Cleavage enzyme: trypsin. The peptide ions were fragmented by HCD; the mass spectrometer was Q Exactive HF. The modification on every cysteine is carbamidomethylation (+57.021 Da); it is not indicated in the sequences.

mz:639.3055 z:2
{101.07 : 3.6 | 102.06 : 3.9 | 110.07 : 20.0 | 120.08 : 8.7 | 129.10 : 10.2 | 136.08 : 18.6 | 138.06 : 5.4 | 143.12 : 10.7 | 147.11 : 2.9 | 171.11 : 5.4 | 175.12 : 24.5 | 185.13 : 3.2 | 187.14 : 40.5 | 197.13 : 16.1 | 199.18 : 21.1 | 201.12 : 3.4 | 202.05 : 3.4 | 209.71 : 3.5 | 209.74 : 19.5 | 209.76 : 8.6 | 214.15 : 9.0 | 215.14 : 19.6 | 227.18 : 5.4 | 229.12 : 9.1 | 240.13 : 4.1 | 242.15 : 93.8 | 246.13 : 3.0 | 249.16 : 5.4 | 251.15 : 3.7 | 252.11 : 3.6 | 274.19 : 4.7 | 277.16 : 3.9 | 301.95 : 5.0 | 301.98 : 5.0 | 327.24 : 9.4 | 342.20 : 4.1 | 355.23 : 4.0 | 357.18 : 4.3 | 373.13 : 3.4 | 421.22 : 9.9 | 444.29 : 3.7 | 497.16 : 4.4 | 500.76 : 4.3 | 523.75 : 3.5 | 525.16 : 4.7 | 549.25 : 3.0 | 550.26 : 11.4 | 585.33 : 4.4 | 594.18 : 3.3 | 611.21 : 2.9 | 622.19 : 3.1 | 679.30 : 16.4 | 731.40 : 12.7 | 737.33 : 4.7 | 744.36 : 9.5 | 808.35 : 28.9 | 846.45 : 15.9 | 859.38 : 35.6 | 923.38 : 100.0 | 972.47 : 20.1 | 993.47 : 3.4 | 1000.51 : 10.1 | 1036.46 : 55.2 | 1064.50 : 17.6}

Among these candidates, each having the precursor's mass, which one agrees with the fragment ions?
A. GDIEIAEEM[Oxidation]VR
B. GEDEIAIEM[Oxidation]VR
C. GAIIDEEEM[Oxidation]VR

(C)

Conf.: 0.99
Matched peaks:
a2 101.07
imm(E) 102.06
y1 175.12
internal AI 185.13
internal II-CO 199.18
internal ID-CO 201.12
a3 214.15
internal II 227.18
internal ID 229.12
b3 242.15
y2 274.19
a4 327.24
internal IID 342.20
b4 355.23
y3 421.22
y4 550.26
y5 679.30
y6 808.35
y7-CH4SO 859.38
y7 923.38
y8-CH4SO 972.47
y8 1036.46